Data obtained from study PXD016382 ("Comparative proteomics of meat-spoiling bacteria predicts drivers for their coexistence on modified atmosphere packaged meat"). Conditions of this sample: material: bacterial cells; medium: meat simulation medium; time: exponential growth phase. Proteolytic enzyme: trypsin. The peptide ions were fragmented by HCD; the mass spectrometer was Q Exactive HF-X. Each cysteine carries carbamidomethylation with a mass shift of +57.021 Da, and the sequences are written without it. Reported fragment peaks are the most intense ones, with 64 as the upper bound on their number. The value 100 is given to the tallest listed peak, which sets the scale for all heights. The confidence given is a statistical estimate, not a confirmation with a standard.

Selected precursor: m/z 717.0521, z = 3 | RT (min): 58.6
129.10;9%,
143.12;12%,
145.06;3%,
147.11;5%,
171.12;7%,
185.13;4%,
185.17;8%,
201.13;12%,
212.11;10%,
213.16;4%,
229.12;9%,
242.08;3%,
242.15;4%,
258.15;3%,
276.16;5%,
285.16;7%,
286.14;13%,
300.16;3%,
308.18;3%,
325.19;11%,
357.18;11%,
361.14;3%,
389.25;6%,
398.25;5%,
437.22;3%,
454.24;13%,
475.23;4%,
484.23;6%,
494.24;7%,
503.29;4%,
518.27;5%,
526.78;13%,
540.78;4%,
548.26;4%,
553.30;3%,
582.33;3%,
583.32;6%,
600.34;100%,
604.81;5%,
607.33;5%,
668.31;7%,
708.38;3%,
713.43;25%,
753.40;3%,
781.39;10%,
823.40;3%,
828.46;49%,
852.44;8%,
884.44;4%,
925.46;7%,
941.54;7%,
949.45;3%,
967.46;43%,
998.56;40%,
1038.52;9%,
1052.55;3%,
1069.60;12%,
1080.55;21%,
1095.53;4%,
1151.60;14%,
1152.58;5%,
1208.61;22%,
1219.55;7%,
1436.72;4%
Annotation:
y5	600.34
y7	828.46
b10	967.46
y9	998.56
y6	713.43
b13	1208.61
b11	1080.55
int. PNLE	454.24
int. GLD	286.14
y10	1069.60
int. LG-CO	143.12
int. DI-CO	201.13
int. NLE	357.18
int. IPN	325.19
b8	781.39
int. PN	212.11
int. DI	229.12
y1-H2O	129.10
b9	852.44
int. LG	171.12
y8	941.54
b7	668.31
y3	389.25
y5-NH3	583.32
b10²⁺	484.23
y1	147.11
y2	276.16
b13²⁺	604.81
b15	1436.72
b11²⁺	540.78
y4	503.29
b10-H2O²⁺	475.23
int. IAG	242.15
int. IA	185.13
b10-H2O	949.45
b3-H2O	242.08
int. IAD	300.16
y5-H2O	582.33
b4	361.14
int. HIAD	437.22
y2-H2O	258.15
int. LGH	308.18
b2	145.06
a11	1052.55
a8	753.40
Likeliest peptide: GSDTLGHIADIAGLDIPNLEK (0.99)
Mods: none
Chemical formula: C93H153N25O33
Theoretical neutral mass: 2148.1063 Da
Matched intensity: 83%
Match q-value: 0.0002
From protein: Phosphopentomutase (deoB, A0A4R9CID2)
Precursor neutral mass: 2148.134 Da
Order not fixed by the main ion series: G1-S2, D3-T4, L5-H7